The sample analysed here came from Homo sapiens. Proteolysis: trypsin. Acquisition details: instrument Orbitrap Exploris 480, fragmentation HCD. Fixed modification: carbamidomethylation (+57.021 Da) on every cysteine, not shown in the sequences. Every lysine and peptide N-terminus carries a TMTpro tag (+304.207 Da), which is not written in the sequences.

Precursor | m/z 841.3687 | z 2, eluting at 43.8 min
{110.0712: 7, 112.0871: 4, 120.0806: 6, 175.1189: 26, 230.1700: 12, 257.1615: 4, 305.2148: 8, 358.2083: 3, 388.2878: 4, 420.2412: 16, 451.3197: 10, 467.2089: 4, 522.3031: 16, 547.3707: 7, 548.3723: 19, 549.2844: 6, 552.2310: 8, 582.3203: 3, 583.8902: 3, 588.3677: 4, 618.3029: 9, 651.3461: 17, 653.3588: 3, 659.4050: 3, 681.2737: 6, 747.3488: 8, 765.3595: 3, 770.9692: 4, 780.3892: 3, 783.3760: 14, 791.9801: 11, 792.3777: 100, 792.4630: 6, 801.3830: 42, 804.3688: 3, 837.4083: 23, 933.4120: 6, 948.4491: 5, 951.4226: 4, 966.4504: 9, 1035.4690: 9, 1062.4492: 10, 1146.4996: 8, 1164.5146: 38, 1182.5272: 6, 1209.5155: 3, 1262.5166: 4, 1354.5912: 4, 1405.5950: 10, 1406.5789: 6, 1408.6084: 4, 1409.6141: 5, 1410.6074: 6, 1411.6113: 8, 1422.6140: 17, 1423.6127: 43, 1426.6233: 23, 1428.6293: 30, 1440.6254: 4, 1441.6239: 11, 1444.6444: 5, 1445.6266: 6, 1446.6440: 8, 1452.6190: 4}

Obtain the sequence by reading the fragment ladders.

The precursor at m/z 841.3687 with charge 2+ has a neutral mass of 1680.723 Da.

y ladder, read from the C-terminal end, beginning with water plus a proton (19.018):
y1 175.1189: +156.1011 = R
y 522.3031: +347.1842 = a gap of unknown composition
y 651.3461: +129.0430 = E
y 780.3892: +129.0431 = E
y 837.4083: +57.0191 = G
y 966.4504: +129.0421 = E
Between the last y ion and the whole peptide (MH+): 715.28 = a gap of unknown composition

b ladder (N-terminus first), start = proton (1.007):
b1 420.2412: +419.2339 = D with the terminal +304.21
b2 549.2844: +129.0432 = E

Across the two ladders, b 549.2844 to the complement of y 966.4504: 167.00 = S(+79.97)

Partial sequence: DES(+79.97)EGEE[347.1842]R.

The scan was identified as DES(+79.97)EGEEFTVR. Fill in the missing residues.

FTV weighs 347.185, for the gap of 347.1842.
Its calculated mass is 1680.720 Da, and the precursor gives 1680.723.

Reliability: 99%
Peak identities: imm. R-NH3 112.0871, imm. F 120.0806, y1 175.1189, y2-NH3 257.1615, intact tag 305.2148, y3-NH3 358.2083, b1 420.2412, y4 522.3031, b2 549.2844, b3-H3PO4 618.3029, y5 651.3461, b4-H3PO4 747.3488, y6 780.3892, precursor-H3PO4(2+) 792.3777, b5-H3PO4 804.3688, y7 837.4083, b6-H3PO4 933.4120, y8-H2O 948.4491, y8 966.4504, y9-H3PO4 1035.4690, b7-H3PO4 1062.4492, y10-H3PO4 1164.5146, b8-H3PO4 1209.5155